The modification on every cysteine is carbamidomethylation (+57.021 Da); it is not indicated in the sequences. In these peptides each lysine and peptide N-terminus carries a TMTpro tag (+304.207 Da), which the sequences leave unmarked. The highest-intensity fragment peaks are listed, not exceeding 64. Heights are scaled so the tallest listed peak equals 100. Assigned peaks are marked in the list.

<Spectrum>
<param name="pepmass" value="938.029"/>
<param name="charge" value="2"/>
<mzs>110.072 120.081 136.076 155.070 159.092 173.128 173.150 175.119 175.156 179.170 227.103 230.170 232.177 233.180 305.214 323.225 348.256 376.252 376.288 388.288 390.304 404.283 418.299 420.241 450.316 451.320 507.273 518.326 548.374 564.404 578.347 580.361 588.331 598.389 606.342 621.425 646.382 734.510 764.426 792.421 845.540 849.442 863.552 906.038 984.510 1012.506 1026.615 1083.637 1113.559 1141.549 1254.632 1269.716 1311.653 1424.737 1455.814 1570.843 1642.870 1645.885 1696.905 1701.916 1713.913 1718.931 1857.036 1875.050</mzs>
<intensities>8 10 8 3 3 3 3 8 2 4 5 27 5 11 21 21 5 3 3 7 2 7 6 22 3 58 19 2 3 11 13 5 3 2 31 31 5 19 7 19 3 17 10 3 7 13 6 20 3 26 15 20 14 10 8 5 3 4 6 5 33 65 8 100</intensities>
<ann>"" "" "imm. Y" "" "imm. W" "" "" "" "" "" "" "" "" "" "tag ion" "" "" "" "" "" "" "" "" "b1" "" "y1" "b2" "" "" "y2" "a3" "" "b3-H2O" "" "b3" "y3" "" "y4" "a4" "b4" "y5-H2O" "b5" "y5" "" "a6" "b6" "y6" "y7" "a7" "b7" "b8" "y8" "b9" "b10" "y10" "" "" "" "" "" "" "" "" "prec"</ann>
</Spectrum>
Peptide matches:
#1 DSVWGYELGLK - 0.99
Mods: only the fixed ones; Elemental formula: C75[13C]14H137N15[15N]4O24; Calculated mass: 1874.0435 Da; Bonds covered: 10 of 10

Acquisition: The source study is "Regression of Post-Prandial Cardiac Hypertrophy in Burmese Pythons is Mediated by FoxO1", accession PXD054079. Sample species: Python bivittatus. Protein digestion was performed with trypsin. Data were collected on Q Exactive HF-X. Fragment m/z values are singly charged equivalents where a charge could be assigned, and as recorded otherwise.